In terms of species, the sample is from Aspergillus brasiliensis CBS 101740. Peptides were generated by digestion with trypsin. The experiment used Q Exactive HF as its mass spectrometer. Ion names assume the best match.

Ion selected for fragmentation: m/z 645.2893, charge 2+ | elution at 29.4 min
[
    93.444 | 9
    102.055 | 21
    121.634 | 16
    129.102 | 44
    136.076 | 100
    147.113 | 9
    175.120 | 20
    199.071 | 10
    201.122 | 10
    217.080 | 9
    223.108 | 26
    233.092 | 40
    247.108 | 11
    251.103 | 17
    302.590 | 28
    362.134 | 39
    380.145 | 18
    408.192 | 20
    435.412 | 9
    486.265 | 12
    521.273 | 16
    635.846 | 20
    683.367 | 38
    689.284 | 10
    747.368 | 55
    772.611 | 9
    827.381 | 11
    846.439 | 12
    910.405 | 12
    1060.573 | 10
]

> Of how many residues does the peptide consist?
Residue count: 10.

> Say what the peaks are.
y1 147.113; y3 408.192; y4 521.273; y6 747.368; b2 251.103; b3 380.145; y1-H2O 129.102; y6-CH4SO 683.367; y7-CH4SO 846.439; b2-H2O 233.092; b3-H2O 362.134; a2 223.108; int. SE-H2O 199.071; int. SE 217.080; immonium E 102.055; immonium Y 136.076

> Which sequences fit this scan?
{"YSEYPEINM(ox)K": "firm, 99%"}

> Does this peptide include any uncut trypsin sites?
Missed sites: 0.

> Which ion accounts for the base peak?
It is immonium Y at m/z 136.076: the immonium ion of tyrosine.

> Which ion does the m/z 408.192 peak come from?
m/z 408.192 corresponds to y3, i.e. the last 3 residues (NMK), charge 1+.

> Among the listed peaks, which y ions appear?
y1, y3, y4 and y6.